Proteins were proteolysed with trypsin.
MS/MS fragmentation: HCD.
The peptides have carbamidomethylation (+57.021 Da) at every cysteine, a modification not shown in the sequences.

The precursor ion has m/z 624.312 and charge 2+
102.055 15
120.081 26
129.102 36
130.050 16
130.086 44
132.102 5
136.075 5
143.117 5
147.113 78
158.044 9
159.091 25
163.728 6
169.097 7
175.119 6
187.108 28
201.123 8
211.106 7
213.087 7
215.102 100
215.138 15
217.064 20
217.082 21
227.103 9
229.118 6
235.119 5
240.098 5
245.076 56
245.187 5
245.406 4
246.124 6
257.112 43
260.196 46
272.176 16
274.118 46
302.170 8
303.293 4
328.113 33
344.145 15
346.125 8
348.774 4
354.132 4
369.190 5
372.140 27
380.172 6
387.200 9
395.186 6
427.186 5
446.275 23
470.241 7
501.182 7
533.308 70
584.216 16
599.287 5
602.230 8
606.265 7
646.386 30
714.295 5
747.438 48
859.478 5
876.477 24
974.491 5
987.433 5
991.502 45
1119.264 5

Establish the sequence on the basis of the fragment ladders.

The neutral mass calculated from the precursor m/z 624.312 and charge 2+ is 1246.609 Da.

Starting from water plus a proton (19.018), the y series reads from the C-terminus:
y1 147.113: +128.095 = K
y2 260.196: +113.083 = L/I
y3 446.275: +186.079 = W
y4 533.308: +87.033 = S
y5 646.386: +113.078 = L/I
y6 747.438: +101.052 = T
y7 876.477: +129.039 = E
y8 991.502: +115.025 = D
Last y ion to MH+: 256.11 = tentatively Q + Q

b series from the N-terminal end, starting value H+ (1.007):
b1 158.044: +157.037 = D with the terminal +42.01
b2 257.112: +99.068 = V
b3 372.140: +115.028 = D
b4 501.182: +129.042 = E
b5 602.230: +101.048 = T

This spectrum was matched to [+42.0106]-DVDETISWIK, which has a computed mass of 1246.608 Da. The ladders do not distinguish L from I.

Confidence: high
Interpreted peaks: 215.102 internal VD | 147.113 y1 | 533.308 y4 | 245.076 internal DE | 747.438 y6 | 274.118 internal SW | 260.196 y2 | 991.502 y8 | 130.086 y1-NH3 | 257.112 b2 | 129.102 y1-H2O | 328.113 internal DET-H2O | 646.386 y5 | 187.108 internal VD-CO | 372.140 b3 | 159.091 imm. W | 876.477 y7 | 446.275 y3 | 217.082 internal DE-CO | 130.050 a1 | 584.216 b5-H2O | 215.138 internal TI | 102.055 imm. E | 344.145 a3 | 387.200 internal ISW | 158.044 b1 | 201.123 internal IS | 302.170 internal TIS | 346.125 internal DET | 602.230 b5 | 501.182 b4 | 246.124 internal SW-CO | 229.118 a2 | 369.190 internal ISW-H2O | 974.491 y8-NH3 | 354.132 b3-H2O